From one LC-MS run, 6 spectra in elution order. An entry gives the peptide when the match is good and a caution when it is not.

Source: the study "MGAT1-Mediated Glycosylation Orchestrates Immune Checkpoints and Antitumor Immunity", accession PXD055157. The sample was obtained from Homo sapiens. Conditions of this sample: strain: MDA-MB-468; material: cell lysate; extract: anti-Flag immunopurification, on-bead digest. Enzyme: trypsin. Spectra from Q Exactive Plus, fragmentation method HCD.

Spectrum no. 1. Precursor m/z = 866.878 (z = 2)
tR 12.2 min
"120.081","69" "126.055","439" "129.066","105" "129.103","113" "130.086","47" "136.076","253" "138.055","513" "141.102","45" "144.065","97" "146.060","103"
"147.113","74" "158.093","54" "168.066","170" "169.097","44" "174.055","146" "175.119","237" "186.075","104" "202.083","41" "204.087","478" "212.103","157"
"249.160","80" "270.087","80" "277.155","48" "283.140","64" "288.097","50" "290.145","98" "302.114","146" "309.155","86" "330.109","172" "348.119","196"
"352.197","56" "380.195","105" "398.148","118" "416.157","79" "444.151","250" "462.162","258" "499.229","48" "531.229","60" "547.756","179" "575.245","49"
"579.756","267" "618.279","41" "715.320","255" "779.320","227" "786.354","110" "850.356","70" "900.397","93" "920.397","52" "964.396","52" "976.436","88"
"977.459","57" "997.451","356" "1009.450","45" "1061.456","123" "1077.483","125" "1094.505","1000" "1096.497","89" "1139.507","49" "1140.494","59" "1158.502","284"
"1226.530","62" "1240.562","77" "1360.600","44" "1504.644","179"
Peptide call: EW[+31.9898]NLPPNAPAC[+57.0215]M[+15.9949]ER (strong)
Labelled peaks: y(1)-NH3 (158.093); y(1) (175.119); internal PNA (283.140); internal PPN (309.155); b(2)-H2O (330.109); b(2) (348.119); internal PPNA (380.195); b(3)-H2O (444.151); b(3) (462.162); y(9)-CH4SO^2+ (499.229); y(9)^2+ (531.229); y(10)-CH4SO^2+ (547.756); b(4) (575.245); y(10)^2+ (579.756); y(6)-CH4SO (715.320); y(6) (779.320); y(7)-CH4SO (786.354); y(7) (850.356); y(8)-CH4SO (900.397); y(8) (964.396); y(9)-CH4SO (997.451); y(9) (1061.456); y(10)-CH4SO (1094.505); y(10)-H2O (1140.494); y(10) (1158.502)

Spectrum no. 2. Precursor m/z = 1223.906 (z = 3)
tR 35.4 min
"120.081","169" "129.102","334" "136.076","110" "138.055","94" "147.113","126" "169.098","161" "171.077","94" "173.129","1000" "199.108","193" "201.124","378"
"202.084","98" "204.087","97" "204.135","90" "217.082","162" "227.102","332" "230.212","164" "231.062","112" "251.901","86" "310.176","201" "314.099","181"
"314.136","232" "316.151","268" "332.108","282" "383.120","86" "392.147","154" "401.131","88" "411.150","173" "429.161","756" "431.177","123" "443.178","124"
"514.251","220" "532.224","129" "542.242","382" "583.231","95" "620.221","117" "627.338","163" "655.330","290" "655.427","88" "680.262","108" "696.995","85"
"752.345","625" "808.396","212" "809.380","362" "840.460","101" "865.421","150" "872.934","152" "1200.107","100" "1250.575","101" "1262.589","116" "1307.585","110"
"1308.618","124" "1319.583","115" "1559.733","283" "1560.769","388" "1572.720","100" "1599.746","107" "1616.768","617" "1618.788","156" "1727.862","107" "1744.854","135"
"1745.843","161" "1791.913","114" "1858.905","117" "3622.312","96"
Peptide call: SIDDTSNFDEFPESDILKPTVATSNH[+57.0215]PETDYK (very weak)
Labelled peaks: immonium F (120.081); y(1)-H2O (129.102); immonium Y (136.076); y(1) (147.113); a(2) (173.129); b(2) (201.124); y(2) (310.176); internal DDT-H2O (314.099); internal PES (314.136); b(3) (316.151); internal DDT (332.108); internal FDE (392.147); internal PESD (429.161); b(4) (431.177); internal PETD (443.178); b(5) (532.224); internal PESDI (542.242); internal PESDIL (655.330); y(6) (752.345); y(15)^2+ (872.934); y(11) (1319.583); b(28)^2+ (1572.720); y(14)-NH3 (1599.746); y(14) (1616.768); y(15) (1744.854); y(15) isotope (1745.843)

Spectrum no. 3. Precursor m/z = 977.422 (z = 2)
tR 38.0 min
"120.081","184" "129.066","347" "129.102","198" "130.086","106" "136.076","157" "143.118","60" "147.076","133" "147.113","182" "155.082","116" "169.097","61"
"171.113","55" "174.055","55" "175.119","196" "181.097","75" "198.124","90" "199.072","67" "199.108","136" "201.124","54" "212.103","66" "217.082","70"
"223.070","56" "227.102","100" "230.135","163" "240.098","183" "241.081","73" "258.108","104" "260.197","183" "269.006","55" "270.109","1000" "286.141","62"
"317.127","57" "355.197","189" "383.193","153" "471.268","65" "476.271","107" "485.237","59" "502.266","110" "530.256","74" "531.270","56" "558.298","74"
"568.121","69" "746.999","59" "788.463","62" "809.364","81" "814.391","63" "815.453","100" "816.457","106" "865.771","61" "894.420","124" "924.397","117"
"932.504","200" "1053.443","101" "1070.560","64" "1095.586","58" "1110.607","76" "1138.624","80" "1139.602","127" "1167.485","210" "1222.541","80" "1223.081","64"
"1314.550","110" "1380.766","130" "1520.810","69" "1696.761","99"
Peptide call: EQPGDLFNEDW[+31.9898]DSELK (strong)
Labelled peaks: immonium F (120.081); y(1)-H2O (129.102); y(1)-NH3 (130.086); y(1) (147.113); b(2)-H2O (240.098); b(2)-NH3 (241.081); b(2) (258.108); y(2) (260.197); internal PGD (270.109); internal GDL (286.141); internal PGDL (383.193); y(4) (476.271); y(6) (809.364); y(7) (924.397); y(8) (1053.443); y(9) (1167.485); y(10) (1314.550); y(14) (1696.761)

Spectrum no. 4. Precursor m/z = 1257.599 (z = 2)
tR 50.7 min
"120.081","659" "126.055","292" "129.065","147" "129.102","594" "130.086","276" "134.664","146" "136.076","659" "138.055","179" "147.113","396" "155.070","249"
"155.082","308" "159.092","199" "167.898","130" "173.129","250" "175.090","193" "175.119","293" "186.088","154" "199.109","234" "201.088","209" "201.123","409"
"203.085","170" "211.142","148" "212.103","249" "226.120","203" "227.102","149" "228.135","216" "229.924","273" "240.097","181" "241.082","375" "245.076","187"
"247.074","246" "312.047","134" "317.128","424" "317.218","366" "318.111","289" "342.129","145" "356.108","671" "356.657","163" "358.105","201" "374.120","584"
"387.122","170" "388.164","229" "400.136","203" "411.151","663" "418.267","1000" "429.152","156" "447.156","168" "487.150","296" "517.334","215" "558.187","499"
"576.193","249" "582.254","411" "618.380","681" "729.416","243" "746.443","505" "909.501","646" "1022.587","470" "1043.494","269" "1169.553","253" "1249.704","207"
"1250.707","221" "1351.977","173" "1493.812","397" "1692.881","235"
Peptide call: EEDMAMNAQQDNILYQTVTGLK isolated at M+2 (weak) or EEDMAMNAQQDN[+0.9840]ILYQTVTGLK isolated at M+1 (very weak) or EEDMAMNAQ[+0.9840]QDNILYQTVTGLK isolated at M+1 (very weak) or EEDMAMNAQQ[+0.9840]DNILYQTVTGLK isolated at M+1 (very weak)
Labelled peaks (first sequence): y(1)-H2O (129.102); y(1)-NH3 (130.086); immonium Y (136.076); y(1) (147.113); internal TV-CO (173.129); internal MA-CO (175.090); internal NA (186.088); internal TV (201.123); internal MA (203.085); internal NI (228.135); b(2)-H2O (241.082); internal ED (245.076); internal DM (247.074); internal AMN (317.128); y(3) (317.218); internal DMA (318.111); b(3)-H2O (356.108); b(3) (374.120); internal AMNA (388.164); y(4) (418.267); internal EDMA (447.156); b(4)-H2O (487.150); y(5) (517.334); b(5)-H2O (558.187); b(5) (576.193); y(6) (618.380); y(7)-NH3 (729.416); y(7) (746.443); y(8) (909.501); y(9) (1022.587); y(11) (1249.704); y(11) isotope (1250.707)

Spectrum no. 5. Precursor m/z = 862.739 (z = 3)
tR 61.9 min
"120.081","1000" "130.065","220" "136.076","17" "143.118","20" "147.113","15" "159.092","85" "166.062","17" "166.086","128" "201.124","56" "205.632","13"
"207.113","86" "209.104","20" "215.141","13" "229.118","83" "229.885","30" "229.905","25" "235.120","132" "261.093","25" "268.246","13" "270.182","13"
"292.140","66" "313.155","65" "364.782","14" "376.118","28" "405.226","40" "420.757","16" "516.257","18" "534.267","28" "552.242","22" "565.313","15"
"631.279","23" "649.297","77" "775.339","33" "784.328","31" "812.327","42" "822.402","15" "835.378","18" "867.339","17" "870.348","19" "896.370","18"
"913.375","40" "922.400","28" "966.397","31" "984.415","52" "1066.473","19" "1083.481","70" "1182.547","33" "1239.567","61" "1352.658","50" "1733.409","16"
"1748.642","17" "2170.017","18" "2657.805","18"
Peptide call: VEMEDAHTAVVGIPHGLEDWSFF (very strong)
Labelled peaks: immonium F (120.081); immonium W (159.092); y(1) (166.086); a(2) (201.124); internal AH (209.104); b(2) (229.118); internal PH (235.120); internal EM (261.093); internal AVV (270.182); internal PHG (292.140); y(2) (313.155); internal MED (376.118); internal GIPH (405.226); internal PHGLE (534.267); internal PHGLED (649.297); a(7) (784.328); b(7) (812.327); b(16)^2+ (822.402); b(8) (913.375); b(9)-H2O (966.397); b(9) (984.415); b(10) (1083.481); b(11) (1182.547); b(12) (1239.567); b(13) (1352.658)

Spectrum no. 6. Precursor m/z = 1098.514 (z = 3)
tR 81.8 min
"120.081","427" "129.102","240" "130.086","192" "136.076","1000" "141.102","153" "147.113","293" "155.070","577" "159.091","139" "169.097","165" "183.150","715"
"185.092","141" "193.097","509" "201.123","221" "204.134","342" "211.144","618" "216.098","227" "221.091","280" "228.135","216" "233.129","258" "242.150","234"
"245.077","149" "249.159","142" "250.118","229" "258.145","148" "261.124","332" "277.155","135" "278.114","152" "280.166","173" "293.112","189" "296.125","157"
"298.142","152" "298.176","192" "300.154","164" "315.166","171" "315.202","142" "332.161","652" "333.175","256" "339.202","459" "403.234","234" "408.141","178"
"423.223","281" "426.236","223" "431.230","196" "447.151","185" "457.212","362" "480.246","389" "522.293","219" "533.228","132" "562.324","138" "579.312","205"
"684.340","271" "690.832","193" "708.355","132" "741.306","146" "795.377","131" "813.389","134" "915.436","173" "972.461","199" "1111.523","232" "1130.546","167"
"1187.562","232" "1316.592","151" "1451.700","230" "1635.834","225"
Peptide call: GYEDYLQSPLQPLMDNLESQTYEVFE[+57.0215]K (very weak)
Labelled peaks: immonium F (120.081); y(1)-H2O (129.102); y(1)-NH3 (130.086); immonium Y (136.076); y(1) (147.113); a(2) (193.097); b(2) (221.091); internal SPL-H2O (280.166); internal SPL (298.176); y(2)-H2O (315.166); y(2) (333.175); internal PLQ (339.202); internal YED (408.141); internal LQSP (426.236); b(4)-H2O (447.151); internal PLMD (457.212); y(3) (480.246); y(4) (579.312); internal PLMDNL (684.340); y(5) (708.355); b(6) (741.306); y(7) (972.461); y(9) (1187.562); y(10) (1316.592)